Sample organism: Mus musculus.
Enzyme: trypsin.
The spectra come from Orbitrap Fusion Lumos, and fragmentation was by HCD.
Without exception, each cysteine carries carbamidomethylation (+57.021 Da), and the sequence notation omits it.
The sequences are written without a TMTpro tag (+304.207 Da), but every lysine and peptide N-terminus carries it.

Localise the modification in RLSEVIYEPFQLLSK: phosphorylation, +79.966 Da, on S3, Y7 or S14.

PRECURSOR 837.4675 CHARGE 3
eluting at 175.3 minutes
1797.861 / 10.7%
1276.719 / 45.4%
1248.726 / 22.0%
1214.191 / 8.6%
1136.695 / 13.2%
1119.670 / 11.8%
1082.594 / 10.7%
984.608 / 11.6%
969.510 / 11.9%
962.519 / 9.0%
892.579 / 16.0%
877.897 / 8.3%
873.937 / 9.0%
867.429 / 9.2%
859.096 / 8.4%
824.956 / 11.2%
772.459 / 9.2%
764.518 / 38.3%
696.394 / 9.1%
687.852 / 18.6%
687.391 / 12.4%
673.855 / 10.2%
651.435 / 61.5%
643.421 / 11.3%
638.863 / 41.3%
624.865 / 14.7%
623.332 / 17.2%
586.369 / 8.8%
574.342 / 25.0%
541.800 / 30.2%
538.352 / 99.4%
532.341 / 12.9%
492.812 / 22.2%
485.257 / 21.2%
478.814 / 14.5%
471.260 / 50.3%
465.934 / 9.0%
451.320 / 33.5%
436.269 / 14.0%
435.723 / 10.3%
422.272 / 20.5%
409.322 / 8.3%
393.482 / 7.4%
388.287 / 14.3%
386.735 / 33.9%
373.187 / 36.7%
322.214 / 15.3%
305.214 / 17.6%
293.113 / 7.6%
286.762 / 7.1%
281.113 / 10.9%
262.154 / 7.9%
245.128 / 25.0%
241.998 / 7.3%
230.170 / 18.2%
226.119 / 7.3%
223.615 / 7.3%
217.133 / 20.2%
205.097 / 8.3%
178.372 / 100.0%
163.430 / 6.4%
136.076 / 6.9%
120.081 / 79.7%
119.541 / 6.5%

It is S3, and not Y7, that fits b5^2+ at 485.257, b6^2+ at 541.800 and b5 at 969.510. It is S3, and not S14, that fits y2 at 538.352, y3 at 651.435 and y4 at 764.518. The modified residue is S3: RLS[+79.9663]EVIYEPFQLLSK.

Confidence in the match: confident
Fragment annotation:
120.081 → immonium F
136.076 → immonium Y
217.133 → int(PF-CO)
245.128 → int(PF)
293.113 → int(YE)
305.214 → tag ion
322.214 → b3-H3PO4^2+
373.187 → int(PFQ)
386.735 → b4-H3PO4^2+
435.723 → b4^2+
436.269 → b5-H3PO4^2+
451.320 → y1
485.257 → b5^2+
492.812 → b6-H3PO4^2+
538.352 → y2
541.800 → b6^2+
574.342 → b7-H3PO4^2+
623.332 → b7^2+
624.865 → y8-NH3^2+
638.863 → b8-H3PO4^2+
643.421 → b3-H3PO4
651.435 → y3
687.391 → b9-H3PO4^2+
687.852 → b8^2+
764.518 → y4
772.459 → b4-H3PO4
824.956 → b11-H3PO4^2+
873.937 → b11^2+
892.579 → y5
969.510 → b5
984.608 → b6-H3PO4
1082.594 → b6
1119.670 → y7-NH3
1136.695 → y7
1248.726 → y8-NH3
1276.719 → b8-H3PO4